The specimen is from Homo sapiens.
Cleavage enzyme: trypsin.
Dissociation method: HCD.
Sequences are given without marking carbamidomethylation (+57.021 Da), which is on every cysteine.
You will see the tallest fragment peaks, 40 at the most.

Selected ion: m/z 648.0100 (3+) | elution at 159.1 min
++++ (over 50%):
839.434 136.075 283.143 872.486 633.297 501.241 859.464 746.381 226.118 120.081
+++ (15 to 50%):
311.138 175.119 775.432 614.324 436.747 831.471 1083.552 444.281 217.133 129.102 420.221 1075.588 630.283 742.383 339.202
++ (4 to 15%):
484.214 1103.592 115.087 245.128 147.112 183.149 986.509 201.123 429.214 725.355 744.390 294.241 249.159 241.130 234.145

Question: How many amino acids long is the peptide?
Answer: 16 residues in total.

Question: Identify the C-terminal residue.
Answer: The residue is arginine (R).

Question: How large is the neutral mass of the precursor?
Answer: Neutral mass = 3 × (m/z − 1.00728) = 1941.008 Da.

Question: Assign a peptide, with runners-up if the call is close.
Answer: TRYPDLLPFPQIPNDR, 99%

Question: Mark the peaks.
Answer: 120.081 = Imm-F; 136.075 = Imm-Y; 175.119 = y1; 217.133 = int PF-CO; 226.118 = int PQ; 241.130 = b2-NH3; 245.128 = int PF; 339.202 = int PQI; 420.221 = y7^2; 484.214 = y4-NH3; 501.241 = y4; 614.324 = y5; 633.297 = b5; 725.355 = y6-NH3; 742.383 = y6; 746.381 = b6; 831.471 = a7; 839.434 = y7; 859.464 = b7; 986.509 = y8; 1075.588 = a9; 1083.552 = y9; 1103.592 = b9